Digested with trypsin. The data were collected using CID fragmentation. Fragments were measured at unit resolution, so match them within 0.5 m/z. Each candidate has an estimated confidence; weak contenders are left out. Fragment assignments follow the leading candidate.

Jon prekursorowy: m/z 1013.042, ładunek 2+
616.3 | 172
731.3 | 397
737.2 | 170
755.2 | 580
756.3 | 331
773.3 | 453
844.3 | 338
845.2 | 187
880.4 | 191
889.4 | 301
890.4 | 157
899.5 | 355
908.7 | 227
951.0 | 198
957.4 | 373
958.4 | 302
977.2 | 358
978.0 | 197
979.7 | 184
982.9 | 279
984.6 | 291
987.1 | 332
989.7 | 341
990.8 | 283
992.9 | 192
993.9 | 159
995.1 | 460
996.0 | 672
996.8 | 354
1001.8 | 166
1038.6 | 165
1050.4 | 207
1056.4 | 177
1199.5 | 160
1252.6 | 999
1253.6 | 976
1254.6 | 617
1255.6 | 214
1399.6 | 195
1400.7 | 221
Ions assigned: y12 (1252.6), y12 13C (1253.6), b6-H2O (755.2), b6 (773.3), y7 (731.3), y9 (957.4), y8 (844.3), b6-H2O 13C (756.3), y16++ (889.4), b9-H2O (1050.4), y13 (1399.6), y8 13C (845.2), y10 (1056.4), y6 (616.3)
Top candidate: TFFETFPVVLIDGDGIVR (confidence 0.90)
PTMs: none
Molecular formula: C96H145N21O27
Precursor neutral mass: 2024.069 Da